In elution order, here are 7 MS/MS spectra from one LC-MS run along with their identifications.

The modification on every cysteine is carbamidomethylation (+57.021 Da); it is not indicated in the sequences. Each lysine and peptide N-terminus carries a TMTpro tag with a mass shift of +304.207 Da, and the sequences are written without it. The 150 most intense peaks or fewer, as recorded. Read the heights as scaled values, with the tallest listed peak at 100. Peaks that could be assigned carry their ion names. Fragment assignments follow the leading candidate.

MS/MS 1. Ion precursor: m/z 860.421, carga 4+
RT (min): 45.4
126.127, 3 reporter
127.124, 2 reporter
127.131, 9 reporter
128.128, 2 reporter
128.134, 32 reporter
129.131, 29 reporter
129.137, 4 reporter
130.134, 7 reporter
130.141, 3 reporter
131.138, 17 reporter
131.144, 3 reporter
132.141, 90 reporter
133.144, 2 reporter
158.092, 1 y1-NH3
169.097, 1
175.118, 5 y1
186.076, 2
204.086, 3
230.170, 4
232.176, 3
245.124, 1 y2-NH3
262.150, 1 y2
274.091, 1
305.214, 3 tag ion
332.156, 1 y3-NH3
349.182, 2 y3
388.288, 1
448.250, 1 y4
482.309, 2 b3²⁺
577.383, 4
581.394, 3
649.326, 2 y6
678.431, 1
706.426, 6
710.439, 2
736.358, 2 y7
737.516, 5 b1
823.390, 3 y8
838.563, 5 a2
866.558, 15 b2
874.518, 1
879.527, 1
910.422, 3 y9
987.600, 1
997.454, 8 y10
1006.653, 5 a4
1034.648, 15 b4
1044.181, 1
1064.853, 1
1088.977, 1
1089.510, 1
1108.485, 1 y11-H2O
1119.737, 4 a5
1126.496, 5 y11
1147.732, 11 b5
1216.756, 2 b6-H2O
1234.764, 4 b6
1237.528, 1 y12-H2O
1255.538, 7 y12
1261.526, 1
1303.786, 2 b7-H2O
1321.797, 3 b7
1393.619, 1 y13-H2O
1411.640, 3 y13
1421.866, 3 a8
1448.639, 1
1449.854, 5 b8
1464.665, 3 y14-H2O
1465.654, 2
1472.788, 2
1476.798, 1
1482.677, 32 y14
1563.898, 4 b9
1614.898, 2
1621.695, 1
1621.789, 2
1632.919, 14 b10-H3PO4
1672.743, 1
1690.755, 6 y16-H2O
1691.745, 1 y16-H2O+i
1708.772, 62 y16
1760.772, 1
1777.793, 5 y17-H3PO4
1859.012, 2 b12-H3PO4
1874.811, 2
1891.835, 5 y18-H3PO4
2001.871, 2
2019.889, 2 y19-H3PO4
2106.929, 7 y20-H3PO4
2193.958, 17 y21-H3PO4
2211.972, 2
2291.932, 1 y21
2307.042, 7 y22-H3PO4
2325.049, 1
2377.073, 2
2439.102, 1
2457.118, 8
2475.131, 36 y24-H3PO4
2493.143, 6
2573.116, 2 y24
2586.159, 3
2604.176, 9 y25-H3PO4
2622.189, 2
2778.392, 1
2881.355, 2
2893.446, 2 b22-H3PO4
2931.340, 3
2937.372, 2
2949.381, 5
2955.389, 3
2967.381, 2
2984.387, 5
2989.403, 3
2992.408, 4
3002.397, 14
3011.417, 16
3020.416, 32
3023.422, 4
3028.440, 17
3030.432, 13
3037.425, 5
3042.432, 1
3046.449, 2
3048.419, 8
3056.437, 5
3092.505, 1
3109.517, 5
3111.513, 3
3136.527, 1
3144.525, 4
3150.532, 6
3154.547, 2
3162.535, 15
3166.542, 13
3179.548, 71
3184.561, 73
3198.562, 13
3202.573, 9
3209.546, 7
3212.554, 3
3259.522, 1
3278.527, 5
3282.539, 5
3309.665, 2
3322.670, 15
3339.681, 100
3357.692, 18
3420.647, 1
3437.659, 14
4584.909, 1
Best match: KEPAISSQNS(ph)PEAREESSSSSNVSSR 99%
Theoretical neutral mass: 3437.6557 Da
From protein: Transcription elongation factor A protein 1 (Tcea1, P10711)
Protein positions: 91-116

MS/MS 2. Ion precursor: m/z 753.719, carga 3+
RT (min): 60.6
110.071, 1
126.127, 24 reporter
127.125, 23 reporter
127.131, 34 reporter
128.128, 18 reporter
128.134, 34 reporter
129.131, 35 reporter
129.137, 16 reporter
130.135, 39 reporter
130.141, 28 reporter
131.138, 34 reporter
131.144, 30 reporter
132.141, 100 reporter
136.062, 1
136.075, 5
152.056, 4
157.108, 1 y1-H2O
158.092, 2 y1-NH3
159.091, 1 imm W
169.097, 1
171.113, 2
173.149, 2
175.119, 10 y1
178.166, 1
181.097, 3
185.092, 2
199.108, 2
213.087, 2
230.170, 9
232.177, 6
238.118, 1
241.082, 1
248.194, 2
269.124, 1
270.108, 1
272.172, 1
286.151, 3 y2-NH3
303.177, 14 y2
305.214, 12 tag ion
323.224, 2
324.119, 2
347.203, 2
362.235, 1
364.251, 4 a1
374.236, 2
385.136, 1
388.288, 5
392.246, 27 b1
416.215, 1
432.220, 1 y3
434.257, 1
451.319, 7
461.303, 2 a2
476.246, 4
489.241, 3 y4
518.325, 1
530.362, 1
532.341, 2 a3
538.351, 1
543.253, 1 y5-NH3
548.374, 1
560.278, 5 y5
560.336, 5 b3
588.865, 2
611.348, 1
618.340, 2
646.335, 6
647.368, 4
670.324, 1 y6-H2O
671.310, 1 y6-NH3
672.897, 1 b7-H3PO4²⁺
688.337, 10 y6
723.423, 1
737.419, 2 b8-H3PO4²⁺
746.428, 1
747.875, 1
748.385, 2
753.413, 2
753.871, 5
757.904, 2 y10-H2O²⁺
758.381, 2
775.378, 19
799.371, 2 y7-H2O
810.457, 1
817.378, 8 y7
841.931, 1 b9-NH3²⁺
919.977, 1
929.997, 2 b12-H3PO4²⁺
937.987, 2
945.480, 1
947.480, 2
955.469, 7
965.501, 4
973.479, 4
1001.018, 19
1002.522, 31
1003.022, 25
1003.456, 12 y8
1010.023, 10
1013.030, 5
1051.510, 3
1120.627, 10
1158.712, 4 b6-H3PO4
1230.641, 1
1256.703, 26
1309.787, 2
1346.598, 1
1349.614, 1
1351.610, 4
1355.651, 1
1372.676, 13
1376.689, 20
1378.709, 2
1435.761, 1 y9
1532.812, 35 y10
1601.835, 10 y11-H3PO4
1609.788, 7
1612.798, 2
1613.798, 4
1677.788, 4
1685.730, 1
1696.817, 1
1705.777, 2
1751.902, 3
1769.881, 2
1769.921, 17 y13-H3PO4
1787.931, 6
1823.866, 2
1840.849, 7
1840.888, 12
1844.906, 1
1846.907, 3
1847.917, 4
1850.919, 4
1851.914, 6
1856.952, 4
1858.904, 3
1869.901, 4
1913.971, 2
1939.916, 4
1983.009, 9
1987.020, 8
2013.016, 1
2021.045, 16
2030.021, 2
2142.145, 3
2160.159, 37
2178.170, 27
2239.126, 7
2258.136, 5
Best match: SPAS(ph)PKWEQAGEQR 99%
Theoretical neutral mass: 2258.1342 Da
From protein: Nestin (Nes, Q6P5H2)
Protein positions: 1562-1575

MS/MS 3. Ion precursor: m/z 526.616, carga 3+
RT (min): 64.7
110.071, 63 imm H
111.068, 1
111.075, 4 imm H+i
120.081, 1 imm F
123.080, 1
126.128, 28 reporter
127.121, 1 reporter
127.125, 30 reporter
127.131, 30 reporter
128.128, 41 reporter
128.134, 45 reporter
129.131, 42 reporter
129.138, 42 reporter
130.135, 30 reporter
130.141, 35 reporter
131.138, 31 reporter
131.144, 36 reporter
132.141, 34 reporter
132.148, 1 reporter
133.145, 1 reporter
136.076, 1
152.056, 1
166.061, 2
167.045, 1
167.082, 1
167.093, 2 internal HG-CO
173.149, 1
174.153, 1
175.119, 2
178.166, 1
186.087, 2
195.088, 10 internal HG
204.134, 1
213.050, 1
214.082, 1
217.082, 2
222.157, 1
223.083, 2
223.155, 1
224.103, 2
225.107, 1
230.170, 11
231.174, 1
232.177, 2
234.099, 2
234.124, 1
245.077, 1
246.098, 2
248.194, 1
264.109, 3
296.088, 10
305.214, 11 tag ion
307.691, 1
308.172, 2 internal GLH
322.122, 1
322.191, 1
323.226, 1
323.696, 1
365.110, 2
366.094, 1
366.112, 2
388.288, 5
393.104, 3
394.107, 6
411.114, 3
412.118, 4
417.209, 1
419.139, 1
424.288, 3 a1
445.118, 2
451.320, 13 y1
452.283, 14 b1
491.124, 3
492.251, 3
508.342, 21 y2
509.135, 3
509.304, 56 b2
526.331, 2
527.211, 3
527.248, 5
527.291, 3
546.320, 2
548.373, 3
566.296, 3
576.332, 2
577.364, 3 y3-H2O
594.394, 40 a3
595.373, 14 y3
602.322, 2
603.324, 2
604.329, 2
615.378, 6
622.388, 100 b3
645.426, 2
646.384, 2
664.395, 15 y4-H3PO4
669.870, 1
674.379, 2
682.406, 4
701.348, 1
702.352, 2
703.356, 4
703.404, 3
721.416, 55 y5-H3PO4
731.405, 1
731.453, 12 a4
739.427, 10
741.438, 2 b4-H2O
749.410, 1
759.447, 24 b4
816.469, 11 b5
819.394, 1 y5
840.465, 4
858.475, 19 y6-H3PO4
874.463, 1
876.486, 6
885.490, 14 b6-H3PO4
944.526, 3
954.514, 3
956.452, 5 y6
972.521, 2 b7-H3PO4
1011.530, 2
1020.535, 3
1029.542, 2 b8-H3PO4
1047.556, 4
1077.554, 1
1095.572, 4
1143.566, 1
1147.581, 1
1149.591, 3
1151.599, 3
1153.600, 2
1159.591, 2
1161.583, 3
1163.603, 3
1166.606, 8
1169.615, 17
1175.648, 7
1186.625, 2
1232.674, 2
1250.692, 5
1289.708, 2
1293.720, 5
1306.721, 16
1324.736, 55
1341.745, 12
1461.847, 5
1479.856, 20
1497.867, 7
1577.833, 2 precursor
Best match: FGLHGS(ph)SGK 98%
Theoretical neutral mass: 1576.8260 Da
From protein: Exocyst complex component 1 (Exoc1, Q5PPR2)
Protein positions: 443-451

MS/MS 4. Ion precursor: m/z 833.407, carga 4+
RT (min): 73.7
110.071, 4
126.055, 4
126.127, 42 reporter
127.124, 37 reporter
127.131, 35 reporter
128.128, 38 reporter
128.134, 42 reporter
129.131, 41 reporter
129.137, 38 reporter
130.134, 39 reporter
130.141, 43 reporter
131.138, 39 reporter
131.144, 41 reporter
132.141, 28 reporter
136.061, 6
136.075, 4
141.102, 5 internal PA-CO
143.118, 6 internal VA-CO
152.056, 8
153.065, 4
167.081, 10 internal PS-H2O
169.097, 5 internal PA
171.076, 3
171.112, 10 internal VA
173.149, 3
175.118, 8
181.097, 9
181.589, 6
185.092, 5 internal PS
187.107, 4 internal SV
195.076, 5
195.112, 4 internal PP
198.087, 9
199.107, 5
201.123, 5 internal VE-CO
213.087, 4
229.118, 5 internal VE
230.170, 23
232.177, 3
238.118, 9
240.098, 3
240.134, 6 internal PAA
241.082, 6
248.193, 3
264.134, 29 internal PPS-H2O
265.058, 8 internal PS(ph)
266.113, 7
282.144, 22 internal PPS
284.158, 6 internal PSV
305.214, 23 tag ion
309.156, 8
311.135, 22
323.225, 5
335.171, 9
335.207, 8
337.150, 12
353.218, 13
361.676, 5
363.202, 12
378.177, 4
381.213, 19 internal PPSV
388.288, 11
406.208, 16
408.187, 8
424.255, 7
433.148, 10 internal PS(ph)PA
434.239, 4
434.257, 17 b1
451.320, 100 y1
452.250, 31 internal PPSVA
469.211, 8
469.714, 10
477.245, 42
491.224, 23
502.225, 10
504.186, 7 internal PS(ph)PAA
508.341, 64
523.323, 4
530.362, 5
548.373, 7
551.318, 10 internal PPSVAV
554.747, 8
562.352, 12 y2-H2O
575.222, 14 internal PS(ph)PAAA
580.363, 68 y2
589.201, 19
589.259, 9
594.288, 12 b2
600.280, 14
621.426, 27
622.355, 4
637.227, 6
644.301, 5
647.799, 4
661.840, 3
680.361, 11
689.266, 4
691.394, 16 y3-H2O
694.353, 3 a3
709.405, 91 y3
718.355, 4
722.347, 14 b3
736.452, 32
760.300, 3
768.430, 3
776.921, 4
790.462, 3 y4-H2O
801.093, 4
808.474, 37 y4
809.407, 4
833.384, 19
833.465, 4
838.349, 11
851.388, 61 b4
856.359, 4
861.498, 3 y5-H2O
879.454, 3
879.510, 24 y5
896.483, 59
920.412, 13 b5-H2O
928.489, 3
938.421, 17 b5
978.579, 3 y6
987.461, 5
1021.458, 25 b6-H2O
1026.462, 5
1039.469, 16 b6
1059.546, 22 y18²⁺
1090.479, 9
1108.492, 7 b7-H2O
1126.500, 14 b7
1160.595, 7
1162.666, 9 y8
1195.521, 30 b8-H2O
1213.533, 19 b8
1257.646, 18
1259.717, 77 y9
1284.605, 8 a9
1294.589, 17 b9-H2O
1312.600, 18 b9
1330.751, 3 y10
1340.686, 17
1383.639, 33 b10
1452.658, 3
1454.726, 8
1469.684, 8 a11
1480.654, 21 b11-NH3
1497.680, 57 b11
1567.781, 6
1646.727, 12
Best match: ECQESTSSVANPS(ph)PAAAPPSVAVEEK 99%
Theoretical neutral mass: 3329.5984 Da
From protein: Splicing factor, suppressor of white-apricot homolog (Sfswap, Q3USH5)
Protein positions: 609-634

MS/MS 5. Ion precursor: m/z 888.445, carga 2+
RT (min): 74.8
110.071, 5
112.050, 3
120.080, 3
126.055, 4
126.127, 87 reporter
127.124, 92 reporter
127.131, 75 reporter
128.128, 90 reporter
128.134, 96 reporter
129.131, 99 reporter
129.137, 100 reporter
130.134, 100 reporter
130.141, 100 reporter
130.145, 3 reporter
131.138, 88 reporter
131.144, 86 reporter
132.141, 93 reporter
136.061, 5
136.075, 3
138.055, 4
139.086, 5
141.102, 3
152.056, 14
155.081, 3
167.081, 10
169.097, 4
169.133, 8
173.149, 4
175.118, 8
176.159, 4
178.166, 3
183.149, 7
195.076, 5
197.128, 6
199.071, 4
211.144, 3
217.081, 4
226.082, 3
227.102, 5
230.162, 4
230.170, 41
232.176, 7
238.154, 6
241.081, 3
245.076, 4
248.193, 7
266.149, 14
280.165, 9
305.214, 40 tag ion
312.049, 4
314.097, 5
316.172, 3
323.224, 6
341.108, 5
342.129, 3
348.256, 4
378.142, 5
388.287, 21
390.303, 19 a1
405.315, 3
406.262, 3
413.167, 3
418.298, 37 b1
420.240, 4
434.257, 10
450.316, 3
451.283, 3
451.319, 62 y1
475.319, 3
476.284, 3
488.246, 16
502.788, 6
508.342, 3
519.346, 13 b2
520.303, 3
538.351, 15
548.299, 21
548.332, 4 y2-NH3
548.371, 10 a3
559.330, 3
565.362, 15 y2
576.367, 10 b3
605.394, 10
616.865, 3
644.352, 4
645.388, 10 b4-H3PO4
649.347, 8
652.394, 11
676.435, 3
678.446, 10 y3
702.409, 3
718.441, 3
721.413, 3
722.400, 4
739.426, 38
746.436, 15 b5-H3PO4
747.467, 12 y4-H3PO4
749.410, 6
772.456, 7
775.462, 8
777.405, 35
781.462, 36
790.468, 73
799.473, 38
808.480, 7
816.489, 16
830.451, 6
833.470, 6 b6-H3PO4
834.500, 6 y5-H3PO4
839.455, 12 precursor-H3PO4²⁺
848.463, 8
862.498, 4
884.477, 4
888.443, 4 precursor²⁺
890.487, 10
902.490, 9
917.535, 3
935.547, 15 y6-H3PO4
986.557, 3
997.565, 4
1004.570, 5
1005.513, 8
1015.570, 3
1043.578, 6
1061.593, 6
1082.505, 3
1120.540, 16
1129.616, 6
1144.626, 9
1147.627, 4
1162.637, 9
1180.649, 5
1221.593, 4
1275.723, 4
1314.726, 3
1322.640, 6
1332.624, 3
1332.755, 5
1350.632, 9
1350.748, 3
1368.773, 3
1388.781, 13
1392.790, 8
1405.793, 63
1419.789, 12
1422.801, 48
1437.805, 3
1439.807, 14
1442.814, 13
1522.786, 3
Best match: LTGS(ph)TSS(ph)LNK 95%
Theoretical neutral mass: 1774.8764 Da
From protein: Exocyst complex component 1 (Exoc1, Q8R3S6)
Protein positions: 467-476

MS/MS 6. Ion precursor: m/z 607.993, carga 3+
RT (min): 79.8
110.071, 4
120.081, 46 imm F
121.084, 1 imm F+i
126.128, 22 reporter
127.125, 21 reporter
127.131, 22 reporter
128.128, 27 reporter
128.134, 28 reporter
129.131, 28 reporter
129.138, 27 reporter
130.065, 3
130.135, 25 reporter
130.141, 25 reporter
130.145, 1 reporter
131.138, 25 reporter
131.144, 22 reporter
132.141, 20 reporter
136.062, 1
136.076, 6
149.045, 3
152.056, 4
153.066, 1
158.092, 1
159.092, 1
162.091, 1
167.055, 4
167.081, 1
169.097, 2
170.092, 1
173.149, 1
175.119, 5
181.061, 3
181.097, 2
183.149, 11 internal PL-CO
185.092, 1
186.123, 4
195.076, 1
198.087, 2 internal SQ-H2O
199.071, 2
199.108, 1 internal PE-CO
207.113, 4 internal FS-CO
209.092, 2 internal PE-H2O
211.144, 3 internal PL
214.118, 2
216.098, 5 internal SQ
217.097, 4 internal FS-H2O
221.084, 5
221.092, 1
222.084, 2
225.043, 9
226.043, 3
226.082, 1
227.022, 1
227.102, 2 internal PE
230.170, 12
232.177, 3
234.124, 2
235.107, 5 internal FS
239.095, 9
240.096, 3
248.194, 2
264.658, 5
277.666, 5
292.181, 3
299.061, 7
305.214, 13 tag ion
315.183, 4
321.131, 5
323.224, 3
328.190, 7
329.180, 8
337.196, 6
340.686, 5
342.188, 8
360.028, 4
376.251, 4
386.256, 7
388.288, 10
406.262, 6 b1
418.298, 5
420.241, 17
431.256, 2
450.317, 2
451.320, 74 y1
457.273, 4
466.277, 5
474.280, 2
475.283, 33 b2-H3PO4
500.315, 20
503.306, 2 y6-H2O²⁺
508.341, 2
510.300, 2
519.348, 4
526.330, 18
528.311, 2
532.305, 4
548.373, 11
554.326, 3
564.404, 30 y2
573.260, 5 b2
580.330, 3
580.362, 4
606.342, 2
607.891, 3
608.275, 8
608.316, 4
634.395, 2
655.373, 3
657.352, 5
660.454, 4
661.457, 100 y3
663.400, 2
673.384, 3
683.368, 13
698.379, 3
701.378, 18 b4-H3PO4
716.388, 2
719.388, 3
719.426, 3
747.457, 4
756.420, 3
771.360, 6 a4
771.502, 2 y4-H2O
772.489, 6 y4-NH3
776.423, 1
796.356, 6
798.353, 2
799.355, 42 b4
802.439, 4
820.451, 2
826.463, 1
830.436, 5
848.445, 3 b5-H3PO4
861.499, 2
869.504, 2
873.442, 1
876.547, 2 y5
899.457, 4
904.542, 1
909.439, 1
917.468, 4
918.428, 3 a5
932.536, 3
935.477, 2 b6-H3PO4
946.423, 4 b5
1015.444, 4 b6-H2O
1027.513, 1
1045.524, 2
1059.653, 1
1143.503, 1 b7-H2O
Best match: TS(ph)PEFSQPLK 99%
Theoretical neutral mass: 1820.9571 Da
From protein: Thioredoxin-related transmembrane protein 1 (Tmx1, Q8VBT0)
Protein positions: 222-231

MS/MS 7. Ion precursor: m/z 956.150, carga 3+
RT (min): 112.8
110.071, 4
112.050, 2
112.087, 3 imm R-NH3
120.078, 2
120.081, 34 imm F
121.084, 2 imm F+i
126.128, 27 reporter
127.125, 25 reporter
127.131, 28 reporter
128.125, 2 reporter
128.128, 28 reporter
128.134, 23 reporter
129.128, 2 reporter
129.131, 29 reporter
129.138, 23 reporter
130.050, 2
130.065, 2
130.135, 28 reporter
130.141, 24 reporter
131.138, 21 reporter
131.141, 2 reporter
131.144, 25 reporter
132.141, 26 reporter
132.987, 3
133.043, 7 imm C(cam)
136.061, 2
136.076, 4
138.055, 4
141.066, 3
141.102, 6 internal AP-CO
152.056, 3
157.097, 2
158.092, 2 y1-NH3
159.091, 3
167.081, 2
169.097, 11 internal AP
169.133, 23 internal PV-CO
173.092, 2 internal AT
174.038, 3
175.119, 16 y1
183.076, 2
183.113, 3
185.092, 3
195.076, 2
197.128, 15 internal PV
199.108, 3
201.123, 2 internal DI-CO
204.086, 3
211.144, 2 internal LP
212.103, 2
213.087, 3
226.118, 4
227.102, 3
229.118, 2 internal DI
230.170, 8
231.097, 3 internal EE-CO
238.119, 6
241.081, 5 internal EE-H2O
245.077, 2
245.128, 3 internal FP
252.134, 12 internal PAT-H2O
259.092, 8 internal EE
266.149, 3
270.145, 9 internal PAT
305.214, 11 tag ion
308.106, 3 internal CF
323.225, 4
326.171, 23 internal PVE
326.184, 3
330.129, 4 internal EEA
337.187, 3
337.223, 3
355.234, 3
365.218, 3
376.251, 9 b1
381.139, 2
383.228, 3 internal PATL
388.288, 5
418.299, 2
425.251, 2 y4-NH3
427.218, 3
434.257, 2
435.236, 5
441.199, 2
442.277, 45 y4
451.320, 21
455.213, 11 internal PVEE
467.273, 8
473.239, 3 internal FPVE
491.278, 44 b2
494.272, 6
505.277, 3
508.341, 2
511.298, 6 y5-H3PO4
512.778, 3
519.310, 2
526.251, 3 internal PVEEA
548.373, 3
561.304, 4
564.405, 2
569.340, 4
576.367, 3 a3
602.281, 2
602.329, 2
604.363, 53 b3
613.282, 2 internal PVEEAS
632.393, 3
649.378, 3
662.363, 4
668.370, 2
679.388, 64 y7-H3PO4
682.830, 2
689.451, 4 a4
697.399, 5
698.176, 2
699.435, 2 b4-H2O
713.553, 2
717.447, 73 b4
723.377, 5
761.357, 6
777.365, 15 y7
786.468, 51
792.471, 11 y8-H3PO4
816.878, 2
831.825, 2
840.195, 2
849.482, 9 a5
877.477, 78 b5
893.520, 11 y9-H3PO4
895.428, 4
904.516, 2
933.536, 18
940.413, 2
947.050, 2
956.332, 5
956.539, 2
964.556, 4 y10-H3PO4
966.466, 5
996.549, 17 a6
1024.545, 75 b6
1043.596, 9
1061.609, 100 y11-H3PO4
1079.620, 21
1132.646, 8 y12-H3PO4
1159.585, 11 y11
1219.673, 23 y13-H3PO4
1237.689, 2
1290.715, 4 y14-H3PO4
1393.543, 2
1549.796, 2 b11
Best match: ADIICFPVEEASAPATLPAS(ph)PAVR 99%
Theoretical neutral mass: 2865.4308 Da
From protein: THAP domain-containing protein 7 (Thap7, Q8VCZ3)
Protein positions: 143-166

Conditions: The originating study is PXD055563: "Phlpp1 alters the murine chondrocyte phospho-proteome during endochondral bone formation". This sample is of Mus musculus origin. Sample details: material: chondrocytes; extract: phosphopeptide enriched (Fe-NTA); fraction: 09. Digested with trypsin. Spectrometer: Orbitrap Fusion Lumos.